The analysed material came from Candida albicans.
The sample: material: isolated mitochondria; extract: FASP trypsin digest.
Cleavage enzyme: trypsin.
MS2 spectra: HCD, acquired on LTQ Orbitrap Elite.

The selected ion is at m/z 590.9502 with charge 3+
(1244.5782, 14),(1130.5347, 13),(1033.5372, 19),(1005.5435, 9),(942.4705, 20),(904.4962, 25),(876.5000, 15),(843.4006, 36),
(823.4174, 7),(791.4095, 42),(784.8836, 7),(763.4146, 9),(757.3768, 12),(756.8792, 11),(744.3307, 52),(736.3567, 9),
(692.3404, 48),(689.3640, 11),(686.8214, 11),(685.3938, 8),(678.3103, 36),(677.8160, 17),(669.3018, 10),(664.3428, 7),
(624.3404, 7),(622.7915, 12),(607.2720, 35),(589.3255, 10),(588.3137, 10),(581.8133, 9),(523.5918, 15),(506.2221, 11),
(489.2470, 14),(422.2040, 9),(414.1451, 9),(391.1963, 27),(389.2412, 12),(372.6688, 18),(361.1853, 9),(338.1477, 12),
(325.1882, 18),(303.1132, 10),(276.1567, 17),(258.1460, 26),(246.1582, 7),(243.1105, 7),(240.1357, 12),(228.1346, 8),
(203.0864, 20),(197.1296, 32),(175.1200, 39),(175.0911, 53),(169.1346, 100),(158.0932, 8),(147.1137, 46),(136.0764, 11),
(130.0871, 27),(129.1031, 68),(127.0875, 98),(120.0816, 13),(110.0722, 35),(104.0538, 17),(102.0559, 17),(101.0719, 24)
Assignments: 175.1200: y1; 391.1963: y3; 506.2221: y4; 607.2720: y5; 744.3307: y6; 372.6688: y6²⁺; 843.4006: y7; 422.2040: y7²⁺; 942.4705: y8; 1130.5347: y10; 1244.5782: y11; 622.7915: y11²⁺; 686.8214: y12²⁺; 736.3567: y13²⁺; 784.8836: y14²⁺; 523.5918: y14³⁺; 203.0864: b2; 158.0932: y1-NH3; 677.8160: y12-H2O²⁺; 678.3103: y12-NH3²⁺; 175.0911: a2; 303.1132: int NGM; 325.1882: int PVQ; 101.0719: imm Q; 102.0559: imm E; 104.0538: imm M; 110.0722: imm H
Candidates, best first:
- AMPVQNGMVVHTDSER [0.99]
Mods: none; Monoisotopic mass: 1769.8189 Da; Intensity explained: 42%; Backbone bonds with an ion: 12 of 15; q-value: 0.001; Source protein: NADH-ubiquinone oxidoreductase 78 kDa subunit, mitochondrial (CAALFM_CR10140WA, A0A1D8PU51); Position in protein: 87-102; Precursor neutral mass: 1769.829 Da; Order not fixed by the main ion series: A1-M2, G7-M8, S14-E15